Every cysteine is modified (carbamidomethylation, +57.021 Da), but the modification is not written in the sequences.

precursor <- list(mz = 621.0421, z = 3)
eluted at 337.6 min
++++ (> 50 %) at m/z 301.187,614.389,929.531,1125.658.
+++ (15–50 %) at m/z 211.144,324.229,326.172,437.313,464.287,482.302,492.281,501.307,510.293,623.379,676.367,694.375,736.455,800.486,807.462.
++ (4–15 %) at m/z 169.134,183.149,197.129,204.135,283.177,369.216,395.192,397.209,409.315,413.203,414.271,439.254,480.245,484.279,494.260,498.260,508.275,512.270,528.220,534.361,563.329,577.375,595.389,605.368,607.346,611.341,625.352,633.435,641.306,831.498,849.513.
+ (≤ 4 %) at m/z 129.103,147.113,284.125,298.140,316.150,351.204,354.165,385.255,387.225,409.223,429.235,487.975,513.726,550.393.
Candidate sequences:
1) ADLPLIIPVESVLSIPGK, 0.98
Mods: none | Molecular formula: C87H149N19O25 | Monoisotopic mass: 1860.0972 Da | Precursor mass error: +3.9 ppm | Matched intensity: 75% | Backbone bonds with an ion: 12 of 17 | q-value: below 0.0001 | From protein: Elongation factor Tu (BN1205_072470, B9PLT1) | Precursor neutral mass: 1860.104 Da | Order not fixed by the main ion series: A1-P4, P8-V9, S11-V12
Fragment matches:
mz,ion
129.10,y1-18
147.11,y1
169.13,internal PV-28
183.15,internal LP-28
197.13,internal PV
204.14,y2
211.14,internal LP
283.18,y3-18
298.14,internal VES-18
301.19,y3
316.15,internal VES
324.23,internal LPL
326.17,internal DLP
369.22,a4
387.23,internal SVLS
397.21,b4
413.20,internal PVES
414.27,y4
429.24,internal ESVL
437.31,internal LPLI
439.25,internal DLPL
482.30,a5
484.28,y5-17
492.28,b5-18
501.31,y5
510.29,b5
512.27,internal PVESV
563.33,y11^2+
605.37,b6-18
614.39,y6
623.38,b6
633.44,internal PLIIPV
736.46,b7
800.49,y8
929.53,y9
1125.66,y11

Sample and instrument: Organisms in this study: Homo sapiens and Toxoplasma gondii RH. The sample: strain: RH AP2XII-1 mAID / AP2XI-2 mAID; material: infected human foreskin fibroblast cells; genotype: AP2XII-1 and AP2XI-2 conditional double knockdown (auxin-inducible degron); treatment: indole-3-acetic acid (AP2 depletion); time: 48 h; medium: DMEM with 10% fetal bovine serum. Proteolytic enzyme: trypsin. Data acquired on Q Exactive HF.